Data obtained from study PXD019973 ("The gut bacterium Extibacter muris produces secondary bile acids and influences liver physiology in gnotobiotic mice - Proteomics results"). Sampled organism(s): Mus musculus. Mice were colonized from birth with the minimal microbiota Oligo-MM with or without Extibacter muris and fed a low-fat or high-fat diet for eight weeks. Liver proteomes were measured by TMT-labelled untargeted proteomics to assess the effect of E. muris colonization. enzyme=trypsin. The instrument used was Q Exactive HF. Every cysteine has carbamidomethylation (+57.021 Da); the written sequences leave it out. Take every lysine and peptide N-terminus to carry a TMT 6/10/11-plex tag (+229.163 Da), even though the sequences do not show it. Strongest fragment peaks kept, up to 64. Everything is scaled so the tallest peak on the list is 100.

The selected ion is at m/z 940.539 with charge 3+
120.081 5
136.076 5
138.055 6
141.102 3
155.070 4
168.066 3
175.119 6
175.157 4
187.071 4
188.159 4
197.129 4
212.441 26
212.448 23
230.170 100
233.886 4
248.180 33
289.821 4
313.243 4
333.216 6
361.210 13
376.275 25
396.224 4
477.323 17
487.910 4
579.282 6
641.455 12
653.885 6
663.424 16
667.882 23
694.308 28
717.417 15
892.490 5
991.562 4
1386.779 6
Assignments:
m/z 376.28: y(1)
m/z 477.32: y(2)
m/z 663.42: y(4)
m/z 892.49: y(6)
m/z 991.56: y(7)
m/z 1386.78: y(11)
m/z 361.21: b(1)
m/z 579.28: b(3)
m/z 694.31: b(4)
m/z 667.88: b(8)(2+)
m/z 717.42: b(9)(2+)
m/z 333.22: a(1)
m/z 396.22: internal PAIN
m/z 641.46: internal GILK
m/z 230.17: intact tag
Peptide matches:
1) MMSN[Deamidated]GILKVPAINVNDSVTK - 98%
Modified residues: deamidation on N4; Elemental formula: C115[13C]12H218N27[15N]3O36S2; Theoretical neutral mass: 2818.5905 Da; Share of listed intensity explained: 65%; Bonds covered: 10 of 19; Residues whose order the peaks leave open: M2-S3, G5-K8, P10-N13, N15-D16, S17-V18